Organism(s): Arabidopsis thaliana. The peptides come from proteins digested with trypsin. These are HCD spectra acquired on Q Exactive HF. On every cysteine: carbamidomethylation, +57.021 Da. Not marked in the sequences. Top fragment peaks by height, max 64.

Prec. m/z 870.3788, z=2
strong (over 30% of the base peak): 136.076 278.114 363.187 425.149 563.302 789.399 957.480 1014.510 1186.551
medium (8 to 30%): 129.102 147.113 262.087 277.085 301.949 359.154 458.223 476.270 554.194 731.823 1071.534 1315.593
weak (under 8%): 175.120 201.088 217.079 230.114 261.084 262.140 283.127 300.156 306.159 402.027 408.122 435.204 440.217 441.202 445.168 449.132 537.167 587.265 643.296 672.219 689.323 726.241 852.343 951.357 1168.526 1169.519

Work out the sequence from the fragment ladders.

The precursor at m/z 870.3788, charge 2+, has a neutral mass of 1738.743 Da.

Series: y; read from: C-terminus; start: water plus a proton (19.018):
y1 147.113: +128.095 = K
y2 262.140: +115.027 = D
y3 363.187: +101.047 = T
y4 476.270: +113.083 = L/I
y5 563.302: +87.032 = S
y7 789.399: +226.097 = perhaps E + P (order unknown)
y9 957.480: +168.081 = perhaps A + P (order unknown)
y10 1014.510: +57.030 = G
y11 1071.534: +57.024 = G
y12 1186.551: +115.017 = a mass that would fit D
y13 1315.593: +129.042 = E
From the last y ion to the whole peptide (MH+): 424.16 = a gap, left open

Starting from a proton (1.007), the b series reads from the N-terminus:
b2 278.114: +277.107 = perhaps N + Y (order unknown)
b3 425.149: +147.035 = M(+15.99)
b4 554.194: +129.045 = E
b6 726.241: +172.047 = perhaps D + G (order unknown)
b 951.357: +225.116 = perhaps P + Q (order unknown)

These singly charged ions give only part of the sequence: [gap 277.107]M(ox)E[gap 115.017]GG[gap 168.081][gap 226.097]SLTDK. L is written for L/I.

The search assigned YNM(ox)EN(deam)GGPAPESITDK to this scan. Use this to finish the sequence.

- YN: calculated 277.106, observed 277.107
- N(deam): calculated 115.027, observed 115.017
- PA: calculated 168.090, observed 168.081
- PE: calculated 226.095, observed 226.097
Whole peptide: calculated 1738.736 Da, measured 1738.743.

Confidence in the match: 99%
Ion assignments: 147.113 [y1] | 262.140 [y2] | 363.187 [y3] | 476.270 [y4] | 563.302 [y5] | 789.399 [y7] | 957.480 [y9] | 1014.510 [y10] | 1071.534 [y11] | 1186.551 [y12] | 1315.593 [y13] | 731.823 [y14++] | 278.114 [b2] | 425.149 [b3] | 554.194 [b4] | 726.241 [b6] | 951.357 [b9] | 129.102 [y1-H2O] | 1169.519 [y12-NH3] | 261.084 [b2-NH3] | 408.122 [b3-NH3] | 537.167 [b4-NH3] | 262.087 [NM(ox) internal] | 277.085 [M(ox)E internal] | 449.132 [M(ox)EN(deam)G internal] | 643.296 [PESITD internal] | 136.076 [Y immonium]